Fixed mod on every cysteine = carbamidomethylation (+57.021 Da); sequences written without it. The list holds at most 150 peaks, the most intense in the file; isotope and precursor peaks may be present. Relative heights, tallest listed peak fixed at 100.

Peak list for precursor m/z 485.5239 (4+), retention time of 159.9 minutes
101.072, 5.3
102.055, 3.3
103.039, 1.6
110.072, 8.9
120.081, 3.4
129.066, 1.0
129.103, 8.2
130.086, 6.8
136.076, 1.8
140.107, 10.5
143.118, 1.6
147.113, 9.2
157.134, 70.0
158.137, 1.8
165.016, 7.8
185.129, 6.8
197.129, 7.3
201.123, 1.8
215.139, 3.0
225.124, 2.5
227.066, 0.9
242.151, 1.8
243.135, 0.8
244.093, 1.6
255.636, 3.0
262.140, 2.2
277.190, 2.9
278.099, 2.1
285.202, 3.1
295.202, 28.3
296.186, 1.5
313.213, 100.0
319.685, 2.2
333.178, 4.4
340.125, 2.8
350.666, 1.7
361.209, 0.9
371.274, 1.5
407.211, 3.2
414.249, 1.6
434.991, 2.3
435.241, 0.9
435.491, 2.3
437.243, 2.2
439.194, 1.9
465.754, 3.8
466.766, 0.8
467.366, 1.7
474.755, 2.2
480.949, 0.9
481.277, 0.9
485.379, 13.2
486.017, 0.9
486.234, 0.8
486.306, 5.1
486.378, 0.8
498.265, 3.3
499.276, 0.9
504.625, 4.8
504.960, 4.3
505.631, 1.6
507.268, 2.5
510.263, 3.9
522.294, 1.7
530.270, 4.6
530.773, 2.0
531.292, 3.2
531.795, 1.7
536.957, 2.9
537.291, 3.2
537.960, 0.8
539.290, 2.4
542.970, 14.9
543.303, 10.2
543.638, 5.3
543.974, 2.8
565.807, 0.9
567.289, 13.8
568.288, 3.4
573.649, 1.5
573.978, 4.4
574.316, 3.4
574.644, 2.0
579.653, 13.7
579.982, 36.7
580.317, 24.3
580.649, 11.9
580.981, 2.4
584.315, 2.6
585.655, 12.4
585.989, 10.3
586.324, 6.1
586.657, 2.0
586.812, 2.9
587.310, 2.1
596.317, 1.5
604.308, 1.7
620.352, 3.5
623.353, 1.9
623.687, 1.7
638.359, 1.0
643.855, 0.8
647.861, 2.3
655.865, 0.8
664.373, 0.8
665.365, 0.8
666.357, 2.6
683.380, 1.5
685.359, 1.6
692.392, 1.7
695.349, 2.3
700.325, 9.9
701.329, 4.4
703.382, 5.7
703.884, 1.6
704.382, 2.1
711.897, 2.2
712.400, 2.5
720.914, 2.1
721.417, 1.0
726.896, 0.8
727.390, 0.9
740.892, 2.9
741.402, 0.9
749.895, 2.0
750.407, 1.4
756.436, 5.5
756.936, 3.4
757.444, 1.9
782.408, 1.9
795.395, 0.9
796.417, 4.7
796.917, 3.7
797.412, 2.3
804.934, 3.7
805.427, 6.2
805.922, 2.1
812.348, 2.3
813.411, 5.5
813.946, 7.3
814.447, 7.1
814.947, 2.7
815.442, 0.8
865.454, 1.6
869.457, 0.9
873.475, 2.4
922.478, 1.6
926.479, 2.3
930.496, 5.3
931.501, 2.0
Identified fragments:
101.072	imm Q
102.055	imm E
129.103	y1-H2O
130.086	y1-NH3
147.113	y1
157.134	a2
158.137	a2 13C
185.129	b2
333.178	y3
437.243	y8(2+)
465.754	y9(2+)
480.949	y13(3+)
504.625	y14(3+)
504.960	y14(3+) 13C
522.294	y10(2+)
542.970	y15(3+)
543.303	y15(3+) 13C
543.638	y15(3+) 13C2
543.974	y15(3+) 13C3
585.655	y16(3+)
585.989	y16(3+) 13C
586.324	y16(3+) 13C2
586.657	y16(3+) 13C3
604.308	y5
623.353	y17(3+)
623.687	y17(3+) 13C
655.865	y12-NH3(2+)
664.373	y12(2+)
685.359	y6-H2O
703.382	y6
704.382	y6 13C
712.400	y13-NH3(2+)
720.914	y13(2+)
721.417	y13(2+) 13C
756.436	y14(2+)
756.936	y14(2+) 13C
757.444	y14(2+) 13C2
804.934	y15-H2O(2+)
805.427	y15-NH3(2+)
805.922	y15-NH3(2+) 13C
813.946	y15(2+)
814.447	y15(2+) 13C
814.947	y15(2+) 13C2
815.442	y15(2+) 13C3
869.457	y16-NH3(2+)
873.475	y8
930.496	y9
931.501	y9 13C
Peptide call: ALQDAIRQLGGIVRDGEK, firm
Elemental formula: C82H143N27O27 | Precursor mass error: +0.9 ppm | Share of listed intensity explained: 36% | Bond coverage: 13 of 17 | From protein: Peroxisomal sarcosine oxidase (PIPOX, Q9P0Z9) | Observed mass: 1938.066 Da | Stretches of unproven order: R7-Q8, G11-I12, R14-D15, G16-E17

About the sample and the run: Source organism: Homo sapiens. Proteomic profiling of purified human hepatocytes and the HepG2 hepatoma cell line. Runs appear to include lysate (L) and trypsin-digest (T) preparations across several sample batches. Recorded for this sample: method: Q Exactive, LC-MS/MS. Enzymatic digestion was performed using trypsin. These are HCD spectra.